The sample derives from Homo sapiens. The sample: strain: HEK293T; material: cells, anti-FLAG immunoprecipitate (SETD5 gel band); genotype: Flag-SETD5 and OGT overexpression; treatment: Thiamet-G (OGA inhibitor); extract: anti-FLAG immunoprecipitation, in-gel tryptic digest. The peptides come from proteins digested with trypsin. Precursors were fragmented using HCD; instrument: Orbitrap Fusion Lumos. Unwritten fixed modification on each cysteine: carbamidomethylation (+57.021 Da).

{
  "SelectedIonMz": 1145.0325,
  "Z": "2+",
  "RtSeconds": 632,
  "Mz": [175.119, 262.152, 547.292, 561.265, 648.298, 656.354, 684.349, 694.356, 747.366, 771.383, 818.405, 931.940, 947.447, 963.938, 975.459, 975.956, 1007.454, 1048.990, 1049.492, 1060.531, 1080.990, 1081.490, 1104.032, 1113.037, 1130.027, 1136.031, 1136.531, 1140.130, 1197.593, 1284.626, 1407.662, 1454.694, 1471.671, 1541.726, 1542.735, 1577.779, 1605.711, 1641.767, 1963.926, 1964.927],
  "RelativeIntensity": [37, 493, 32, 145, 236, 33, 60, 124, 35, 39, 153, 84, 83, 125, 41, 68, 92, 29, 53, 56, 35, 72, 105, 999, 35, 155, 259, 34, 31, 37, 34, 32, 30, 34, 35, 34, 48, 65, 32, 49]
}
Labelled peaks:
175.119 y1 +R
262.152 y2 +S
561.265 y5 +PSD
648.298 y6 +S
747.366 y7 +V
818.405 y8 +A
947.447 y9 +E
1060.531 y10 +L
1197.593 y11 +H
1284.626 y12 +S
1605.711 y15 +SSM(+15.99)
963.938 y18++ +PSH
1007.454 y19++ +S
1080.990 y20++ +F
547.292 b5
684.349 b6 +H
771.383 b7 +S
1471.671 b13
1641.767 b15 +AV
1454.694 y14-CH4SO
1541.726 y15-CH4SO
931.940 y18-CH4SO++
975.459 y19-CH4SO++
1048.990 y20-CH4SO++
1577.779 b15-CH4SO
1963.926 b19-CH4SO
656.354 a6
1113.037 prec-CH4SO++
1136.031 prec-H2O++
1136.531 prec-NH3++
975.956 y19-CH4SO++ isotope
1049.492 y20-CH4SO++ isotope
1081.490 y20++ isotope
1542.735 y15-CH4SO isotope
1964.927 b19-CH4SO isotope
Matches: {"KFSPSHSSM(+15.99)SHLEAVSPSDSR": "99%"}
Calculated mass: 2288.0492 Da | Error: +0.6 ppm | Intensity explained: 92% | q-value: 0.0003 | Protein's organism: Homo sapiens | Measured neutral mass: 2288.050 Da